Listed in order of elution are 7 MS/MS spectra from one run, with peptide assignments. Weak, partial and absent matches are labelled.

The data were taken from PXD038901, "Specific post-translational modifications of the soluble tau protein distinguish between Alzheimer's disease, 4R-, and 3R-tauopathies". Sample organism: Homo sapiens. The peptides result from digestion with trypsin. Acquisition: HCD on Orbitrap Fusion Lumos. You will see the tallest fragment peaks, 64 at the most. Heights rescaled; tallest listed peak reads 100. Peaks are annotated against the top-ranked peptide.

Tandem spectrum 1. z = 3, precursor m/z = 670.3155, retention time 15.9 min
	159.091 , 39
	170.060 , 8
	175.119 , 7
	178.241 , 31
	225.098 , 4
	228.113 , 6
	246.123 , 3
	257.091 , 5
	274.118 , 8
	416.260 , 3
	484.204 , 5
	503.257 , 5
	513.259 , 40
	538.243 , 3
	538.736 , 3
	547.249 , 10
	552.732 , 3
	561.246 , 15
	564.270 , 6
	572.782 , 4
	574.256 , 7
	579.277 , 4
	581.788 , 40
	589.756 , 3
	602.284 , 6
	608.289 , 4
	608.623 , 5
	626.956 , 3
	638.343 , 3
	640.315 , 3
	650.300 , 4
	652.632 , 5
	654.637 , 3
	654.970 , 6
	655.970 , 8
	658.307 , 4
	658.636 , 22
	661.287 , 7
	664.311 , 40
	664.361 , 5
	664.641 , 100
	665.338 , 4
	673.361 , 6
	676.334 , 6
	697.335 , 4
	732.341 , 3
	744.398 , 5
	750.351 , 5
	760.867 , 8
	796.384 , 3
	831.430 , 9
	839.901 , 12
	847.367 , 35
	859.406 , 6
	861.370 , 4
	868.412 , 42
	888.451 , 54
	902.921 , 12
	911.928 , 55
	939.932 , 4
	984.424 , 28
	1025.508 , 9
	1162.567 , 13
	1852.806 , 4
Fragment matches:
* 159.09 = imm. W
* 175.12 = y1
* 246.12 = a2
* 274.12 = b2
* 416.26 = y3
* 484.20 = b9-NH3 2+
* 513.26 = y9 2+
* 552.73 = b10-NH3 2+
* 561.25 = b10 2+
* 572.78 = y10-H2O 2+
* 579.28 = y16 3+
* 581.79 = y10 2+
* 589.76 = b11 2+
* 608.29 = y17 3+
* 608.62 = y17 3+ iso1
* 664.31 = parent-H2O 3+
* 664.64 = parent-NH3 3+
* 673.36 = y5
* 732.34 = b7
* 744.40 = y6
* 760.87 = y13 2+
* 796.38 = y14 2+
* 831.43 = y7
* 839.90 = y15 2+
* 847.37 = b8
* 859.41 = y16-H2O 2+
* 861.37 = b16 2+
* 868.41 = y16 2+
* 888.45 = y8
* 902.92 = y17-H2O 2+
* 911.93 = y17 2+
* 984.42 = b9
* 1025.51 = y9
* 1162.57 = y10
Candidate: WSGSASRN(deam)HHGSAQEQLR
Probability correct: 95%
Protein's organism: Homo sapiens

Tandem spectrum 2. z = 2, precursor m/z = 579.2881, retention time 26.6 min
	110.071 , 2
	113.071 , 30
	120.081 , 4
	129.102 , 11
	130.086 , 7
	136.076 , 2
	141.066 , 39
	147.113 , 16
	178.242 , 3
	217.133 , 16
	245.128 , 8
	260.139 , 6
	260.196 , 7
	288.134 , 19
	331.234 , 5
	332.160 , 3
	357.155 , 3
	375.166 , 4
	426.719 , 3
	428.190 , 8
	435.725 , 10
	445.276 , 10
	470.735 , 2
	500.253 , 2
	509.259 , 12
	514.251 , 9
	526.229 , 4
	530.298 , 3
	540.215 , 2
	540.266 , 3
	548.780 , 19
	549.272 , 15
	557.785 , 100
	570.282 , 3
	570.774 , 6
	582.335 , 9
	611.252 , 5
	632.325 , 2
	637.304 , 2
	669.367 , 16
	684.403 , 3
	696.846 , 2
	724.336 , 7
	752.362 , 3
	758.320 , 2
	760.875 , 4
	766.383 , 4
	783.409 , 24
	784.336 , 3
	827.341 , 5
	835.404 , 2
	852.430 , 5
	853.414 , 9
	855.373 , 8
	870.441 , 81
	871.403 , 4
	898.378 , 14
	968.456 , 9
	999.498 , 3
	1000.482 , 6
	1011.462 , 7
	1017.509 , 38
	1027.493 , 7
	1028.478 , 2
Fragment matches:
* 110.07 = imm. H
* 113.07 = a1
* 120.08 = imm. F
* 129.10 = y1-H2O
* 130.09 = y1-NH3
* 141.07 = b1
* 147.11 = y1
* 260.14 = a2
* 260.20 = y2
* 288.13 = b2
* 331.23 = y3
* 357.16 = b6 2+
* 375.17 = b3
* 426.72 = y8-H2O 2+
* 435.73 = y8 2+
* 445.28 = y4
* 500.25 = y9-H2O 2+
* 509.26 = y9 2+
* 570.28 = parent-H2O 2+
* 570.77 = parent-NH3 2+
* 582.34 = y5
* 669.37 = y6
* 766.38 = y7-NH3
* 783.41 = y7
* 827.34 = b7
* 852.43 = y8-H2O
* 853.41 = y8-NH3
* 870.44 = y8
* 898.38 = b8
* 999.50 = y9-H2O
* 1000.48 = y9-NH3
* 1011.46 = b9
* 1017.51 = y9
Candidate: (carb)-PFSNSHNALK
Probability correct: 30%

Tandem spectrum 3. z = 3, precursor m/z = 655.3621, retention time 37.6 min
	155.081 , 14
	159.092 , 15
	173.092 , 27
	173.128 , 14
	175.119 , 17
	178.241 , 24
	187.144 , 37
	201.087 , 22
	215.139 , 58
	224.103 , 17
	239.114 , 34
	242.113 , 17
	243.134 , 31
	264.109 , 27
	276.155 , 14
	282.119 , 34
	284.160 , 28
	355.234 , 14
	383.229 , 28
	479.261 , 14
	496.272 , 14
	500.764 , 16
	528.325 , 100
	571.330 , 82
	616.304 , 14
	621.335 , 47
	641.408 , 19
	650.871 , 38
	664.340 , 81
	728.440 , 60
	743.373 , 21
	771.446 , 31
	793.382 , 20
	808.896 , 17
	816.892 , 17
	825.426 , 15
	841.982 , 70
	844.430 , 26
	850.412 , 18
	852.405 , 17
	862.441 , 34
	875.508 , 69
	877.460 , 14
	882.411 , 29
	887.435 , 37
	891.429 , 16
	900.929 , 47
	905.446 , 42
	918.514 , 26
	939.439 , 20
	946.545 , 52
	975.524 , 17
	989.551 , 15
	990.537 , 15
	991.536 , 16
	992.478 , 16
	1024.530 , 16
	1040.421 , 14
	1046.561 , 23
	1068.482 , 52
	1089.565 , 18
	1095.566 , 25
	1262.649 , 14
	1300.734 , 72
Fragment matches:
* 224.10 = int(PGS-H2O)
* 242.11 = int(PGS)
* 264.11 = b2-H2O
* 282.12 = b2
* 284.16 = int(PSV)
* 383.23 = int(PSVV)
* 500.76 = b10-H2O 2+
* 528.33 = y4
* 641.41 = y5
* 650.87 = y12 2+
* 664.34 = b6
* 728.44 = y6
* 841.98 = y16 2+
* 875.51 = y7
* 887.44 = b9-H2O
* 905.45 = b9
* 946.55 = y8
* 1089.57 = b11
* 1300.73 = y12
Candidate: (carb)-THPSVVPGSIAFSLPQRK
Probability correct: 30%

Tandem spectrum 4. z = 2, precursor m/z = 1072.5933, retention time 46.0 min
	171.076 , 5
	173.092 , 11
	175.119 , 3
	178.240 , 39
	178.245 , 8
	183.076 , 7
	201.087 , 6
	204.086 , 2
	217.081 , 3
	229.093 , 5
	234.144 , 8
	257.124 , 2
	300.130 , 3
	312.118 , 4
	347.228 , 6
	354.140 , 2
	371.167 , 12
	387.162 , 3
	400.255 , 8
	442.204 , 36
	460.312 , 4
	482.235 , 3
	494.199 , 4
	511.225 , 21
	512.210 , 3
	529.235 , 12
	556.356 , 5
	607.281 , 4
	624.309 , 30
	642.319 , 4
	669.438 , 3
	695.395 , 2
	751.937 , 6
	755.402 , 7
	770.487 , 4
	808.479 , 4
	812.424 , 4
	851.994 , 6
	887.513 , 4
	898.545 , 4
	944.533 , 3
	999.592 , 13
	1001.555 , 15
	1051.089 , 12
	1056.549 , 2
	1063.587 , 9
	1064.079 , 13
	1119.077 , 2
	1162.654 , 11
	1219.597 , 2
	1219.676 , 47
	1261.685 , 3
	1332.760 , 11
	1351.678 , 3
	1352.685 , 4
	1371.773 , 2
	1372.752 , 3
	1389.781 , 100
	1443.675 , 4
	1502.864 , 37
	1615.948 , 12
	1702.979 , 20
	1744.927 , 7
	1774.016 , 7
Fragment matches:
* 229.09 = int(NN)
* 257.12 = b2
* 300.13 = int(NNA)
* 354.14 = b3-NH3
* 371.17 = b3
* 387.16 = int(NNAS)
* 400.26 = y4
* 442.20 = b4
* 511.23 = b5-H2O
* 512.21 = b5-NH3
* 529.24 = b5
* 556.36 = y5
* 624.31 = b6-H2O
* 642.32 = b6
* 669.44 = y6
* 695.40 = y13 2+
* 751.94 = y14 2+
* 755.40 = b7
* 770.49 = y7
* 808.48 = y15 2+
* 812.42 = b8
* 851.99 = y16 2+
* 887.51 = y17 2+
* 898.55 = y8
* 944.53 = y18 2+
* 999.59 = y9
* 1001.56 = y19 2+
* 1063.59 = parent-H2O 2+
* 1064.08 = parent-NH3 2+
* 1162.65 = y10
* 1219.68 = y11
* 1332.76 = y12
* 1371.77 = y13-H2O
* 1372.75 = y13-NH3
* 1389.78 = y13
* 1502.86 = y14
* 1615.95 = y15
* 1702.98 = y16
* 1744.93 = b16
* 1774.02 = y17
Candidate: (carb)-VNNASLIGLGYTQTLRPGVK
Probability correct: 90%
Protein's organism: Homo sapiens

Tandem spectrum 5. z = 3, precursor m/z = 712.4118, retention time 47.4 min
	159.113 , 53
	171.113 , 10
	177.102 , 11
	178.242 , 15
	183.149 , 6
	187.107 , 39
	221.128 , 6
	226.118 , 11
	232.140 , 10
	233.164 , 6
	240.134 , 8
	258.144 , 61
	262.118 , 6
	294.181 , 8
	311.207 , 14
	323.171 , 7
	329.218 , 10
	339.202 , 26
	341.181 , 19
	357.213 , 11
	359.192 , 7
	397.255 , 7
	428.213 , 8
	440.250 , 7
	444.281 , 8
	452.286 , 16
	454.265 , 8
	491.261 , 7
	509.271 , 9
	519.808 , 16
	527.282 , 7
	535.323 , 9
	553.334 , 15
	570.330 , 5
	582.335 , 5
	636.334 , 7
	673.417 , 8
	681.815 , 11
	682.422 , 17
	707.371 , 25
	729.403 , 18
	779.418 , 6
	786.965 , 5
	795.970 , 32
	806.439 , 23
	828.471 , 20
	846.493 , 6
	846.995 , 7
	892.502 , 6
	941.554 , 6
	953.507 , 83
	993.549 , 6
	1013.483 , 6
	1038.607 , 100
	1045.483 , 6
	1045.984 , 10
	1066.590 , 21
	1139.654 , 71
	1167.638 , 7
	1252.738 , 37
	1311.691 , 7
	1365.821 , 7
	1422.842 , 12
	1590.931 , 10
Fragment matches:
* 159.11 = a2
* 171.11 = int(VA)
* 187.11 = b2
* 226.12 = int(PAG)
* 240.13 = b3-H2O
* 258.14 = b3
* 262.12 = int(FN)
* 329.22 = a4
* 339.20 = b4-H2O
* 357.21 = b4
* 359.19 = int(AVST)
* 397.26 = y3
* 452.29 = int(PAGLI)
* 519.81 = y9 2+
* 527.28 = b6-H2O
* 553.33 = int(PAGLIT)
* 570.33 = y10 2+
* 582.34 = y5
* 729.40 = y6
* 786.97 = y15-H2O 2+
* 795.97 = y15 2+
* 828.47 = y7
* 846.49 = y16 2+
* 847.00 = y16 2+ iso1
* 941.55 = y8
* 1038.61 = y9
* 1139.65 = y10
* 1252.74 = y11
* 1365.82 = y12
* 1422.84 = y13
* 1590.93 = y15
Candidate: SVAVSTPAGLITPIVFNAHIK
Probability correct: 99%
Protein's organism: Homo sapiens
Peptide ends: one end was not made by the enzyme

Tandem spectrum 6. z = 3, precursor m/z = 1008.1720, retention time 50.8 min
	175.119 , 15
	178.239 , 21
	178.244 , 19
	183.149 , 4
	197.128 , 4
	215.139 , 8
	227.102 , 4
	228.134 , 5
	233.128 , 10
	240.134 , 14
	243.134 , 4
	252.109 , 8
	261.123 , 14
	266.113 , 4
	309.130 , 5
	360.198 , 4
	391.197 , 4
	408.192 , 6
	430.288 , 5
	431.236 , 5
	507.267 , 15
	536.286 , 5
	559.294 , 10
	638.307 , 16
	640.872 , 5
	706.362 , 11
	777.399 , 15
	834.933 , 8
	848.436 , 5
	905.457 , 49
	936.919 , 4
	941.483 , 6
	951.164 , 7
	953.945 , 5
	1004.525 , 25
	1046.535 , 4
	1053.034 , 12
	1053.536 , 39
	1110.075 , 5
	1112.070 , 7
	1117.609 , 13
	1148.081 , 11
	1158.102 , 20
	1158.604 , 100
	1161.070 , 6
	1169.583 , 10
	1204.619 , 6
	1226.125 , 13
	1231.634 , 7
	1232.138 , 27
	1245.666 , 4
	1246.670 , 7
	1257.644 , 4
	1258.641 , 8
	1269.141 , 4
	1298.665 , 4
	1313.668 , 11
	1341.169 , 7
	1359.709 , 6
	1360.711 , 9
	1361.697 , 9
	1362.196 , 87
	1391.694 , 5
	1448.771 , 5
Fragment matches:
* 175.12 = y1
* 228.13 = int(VGA)
* 252.11 = b2
* 309.13 = b3
* 360.20 = y3
* 431.24 = y4
* 507.27 = b5
* 559.29 = y6
* 638.31 = b6
* 706.36 = y7
* 777.40 = y8
* 848.44 = y9
* 905.46 = y10
* 1004.53 = y11
* 1117.61 = y12
* 1245.67 = y13
* 1359.71 = y14
* 1360.71 = y14 iso1
Candidate: NHGVVMPDANK(carb)ENTLNQLVGAAFGAAGQR
Probability correct: 85%
Protein's organism: Homo sapiens

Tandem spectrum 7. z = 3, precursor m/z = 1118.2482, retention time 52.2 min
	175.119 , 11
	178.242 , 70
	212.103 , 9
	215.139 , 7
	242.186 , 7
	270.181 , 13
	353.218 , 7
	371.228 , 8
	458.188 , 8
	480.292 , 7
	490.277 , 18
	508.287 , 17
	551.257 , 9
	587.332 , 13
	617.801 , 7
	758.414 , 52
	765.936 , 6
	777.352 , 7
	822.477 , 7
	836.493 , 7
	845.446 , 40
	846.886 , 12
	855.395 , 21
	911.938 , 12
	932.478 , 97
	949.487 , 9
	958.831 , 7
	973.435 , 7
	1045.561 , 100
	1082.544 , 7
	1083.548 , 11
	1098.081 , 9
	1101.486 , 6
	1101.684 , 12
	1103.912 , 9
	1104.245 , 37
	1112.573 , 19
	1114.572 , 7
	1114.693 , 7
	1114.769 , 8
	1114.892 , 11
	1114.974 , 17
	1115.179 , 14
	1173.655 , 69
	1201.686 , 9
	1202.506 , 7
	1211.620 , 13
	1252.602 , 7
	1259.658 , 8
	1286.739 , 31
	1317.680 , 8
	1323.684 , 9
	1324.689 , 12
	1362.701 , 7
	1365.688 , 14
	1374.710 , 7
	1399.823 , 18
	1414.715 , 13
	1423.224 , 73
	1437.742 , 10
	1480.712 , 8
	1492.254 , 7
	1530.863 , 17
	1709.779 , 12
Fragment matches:
* 175.12 = y1
* 212.10 = int(PN)
* 215.14 = int(IT)
* 242.19 = a2
* 270.18 = b2
* 353.22 = b3-H2O
* 371.23 = b3
* 458.19 = int(LDND)
* 480.29 = a4
* 490.28 = b4-H2O
* 508.29 = b4
* 587.33 = y11 2+
* 617.80 = b11-H2O 2+
* 758.41 = y7
* 765.94 = y14 2+
* 822.48 = y15 2+
* 845.45 = y8
* 846.89 = b15-NH3 2+
* 855.40 = b15 2+
* 911.94 = b16 2+
* 932.48 = y9
* 1045.56 = y10
* 1112.57 = parent-NH3 3+
* 1173.66 = y11
* 1252.60 = b11
* 1286.74 = y12
* 1317.68 = y24 2+
* 1365.69 = b12
* 1374.71 = y25 2+
* 1399.82 = y13
* 1414.72 = y26-NH3 2+
* 1423.22 = y26 2+
* 1480.71 = b13
* 1530.86 = y14
* 1709.78 = b15
Candidate: (carb)-IITHPNFNGNTLDNDIMLIKLSSPATLNSR
Probability correct: 50%